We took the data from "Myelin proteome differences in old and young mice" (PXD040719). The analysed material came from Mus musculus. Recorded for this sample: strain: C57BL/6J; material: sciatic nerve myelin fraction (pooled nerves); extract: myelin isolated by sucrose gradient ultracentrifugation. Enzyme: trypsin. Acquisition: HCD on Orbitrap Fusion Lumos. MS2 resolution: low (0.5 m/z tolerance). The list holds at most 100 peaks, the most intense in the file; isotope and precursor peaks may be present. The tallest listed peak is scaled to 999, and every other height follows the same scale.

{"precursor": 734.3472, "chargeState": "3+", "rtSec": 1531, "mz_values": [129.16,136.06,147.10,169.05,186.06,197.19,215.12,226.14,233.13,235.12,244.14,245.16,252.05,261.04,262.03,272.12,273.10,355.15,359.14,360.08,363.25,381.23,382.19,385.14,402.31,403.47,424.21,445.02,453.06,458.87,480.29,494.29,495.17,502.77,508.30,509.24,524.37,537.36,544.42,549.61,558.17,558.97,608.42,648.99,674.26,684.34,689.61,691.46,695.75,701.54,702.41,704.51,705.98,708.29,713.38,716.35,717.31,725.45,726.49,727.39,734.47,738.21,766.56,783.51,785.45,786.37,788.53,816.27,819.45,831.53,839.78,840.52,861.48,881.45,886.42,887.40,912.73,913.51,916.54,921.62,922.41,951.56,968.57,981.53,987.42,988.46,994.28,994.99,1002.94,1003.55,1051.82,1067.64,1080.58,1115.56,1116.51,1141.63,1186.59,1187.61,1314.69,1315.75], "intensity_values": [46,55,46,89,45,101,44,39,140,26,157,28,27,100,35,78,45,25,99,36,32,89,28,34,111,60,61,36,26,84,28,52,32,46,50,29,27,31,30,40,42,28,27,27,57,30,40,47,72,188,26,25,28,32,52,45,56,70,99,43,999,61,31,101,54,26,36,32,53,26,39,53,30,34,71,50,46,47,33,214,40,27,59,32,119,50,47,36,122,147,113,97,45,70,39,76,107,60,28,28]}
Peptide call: VPYYINHQAQTTCWDHPK
ID confidence: 99%
Mods: none
Molecular formula: C100H141N27O28S
Theoretical neutral mass: 2200.0160 Da
Bonds covered: 14 of 17
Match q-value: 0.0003
From protein: Dystrophin-related protein 2 (Drp2, Q05AA6)
Neutral mass: 2200.020 Da
Fragment annotation:
- y1-18, 129.16
- imm Y, 136.06
- y1, 147.10
- a2, 169.05
- b2, 197.19
- y2, 244.14
- y3-18, 363.25
- y3, 381.23
- y3 13C, 382.19
- y8^2+, 494.29
- b8^2+, 508.30
- y17^3+, 701.54
- y12^2+, 726.49
- y13^2+, 783.51
- y6, 785.45
- y6 13C, 786.37
- y7, 886.42
- y15^2+, 921.62
- y8, 987.42
- y8 13C, 988.46
- y16^2+, 1002.94
- y17^2+, 1051.82
- y9, 1115.56
- y9 13C, 1116.51
- y10, 1186.59
- y10 13C, 1187.61
- y11, 1314.69